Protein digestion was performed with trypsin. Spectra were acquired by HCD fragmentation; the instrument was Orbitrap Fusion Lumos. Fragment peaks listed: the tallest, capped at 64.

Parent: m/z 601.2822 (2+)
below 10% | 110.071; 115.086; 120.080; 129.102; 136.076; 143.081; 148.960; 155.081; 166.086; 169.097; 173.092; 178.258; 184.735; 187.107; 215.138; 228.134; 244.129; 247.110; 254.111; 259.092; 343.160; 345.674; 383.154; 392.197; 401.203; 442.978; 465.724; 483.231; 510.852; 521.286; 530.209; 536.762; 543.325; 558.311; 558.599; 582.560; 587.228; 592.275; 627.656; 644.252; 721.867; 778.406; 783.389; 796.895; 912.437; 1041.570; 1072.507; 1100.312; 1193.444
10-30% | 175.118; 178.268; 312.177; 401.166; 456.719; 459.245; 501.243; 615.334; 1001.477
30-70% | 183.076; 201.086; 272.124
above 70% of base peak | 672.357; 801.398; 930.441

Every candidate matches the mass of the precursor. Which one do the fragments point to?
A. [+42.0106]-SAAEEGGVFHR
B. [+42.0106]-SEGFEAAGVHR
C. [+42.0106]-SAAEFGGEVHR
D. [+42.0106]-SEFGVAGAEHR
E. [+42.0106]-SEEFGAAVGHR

A: [+42.0106]-SAAEEGGVFHR. Match counts for b and y ions: 20 for A, 5 for B, 13 for C, 5 for D and 5 for E.

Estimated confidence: 99%
Ion assignments: 110.071 is immonium H, 115.086 is internal AA-CO, 120.080 is immonium F, 143.081 is internal AA, 173.092 is a2+, 175.118 is y1+, 183.076 is b2-H2O+, 201.086 is b2+, 244.129 is a3+, 254.111 is b3-H2O+, 259.092 is internal EE, 272.124 is b3+, 312.177 is y2+, 343.160 is internal EGGV, 383.154 is b4-H2O+, 392.197 is y7-H2O++, 401.166 is b4+, 401.203 is y7++, 456.719 is y8-H2O++, 459.245 is y3+, 465.724 is y8++, 501.243 is y9++, 530.209 is b5+, 536.762 is y10++, 558.311 is y4+, 587.228 is b6+, 592.275 is prec-H2O++, 615.334 is y5+, 644.252 is b7+, 672.357 is y6+, 783.389 is y7-H2O+, 801.398 is y7+, 912.437 is y8-H2O+, 930.441 is y8+, 1001.477 is y9+, 1072.507 is y10+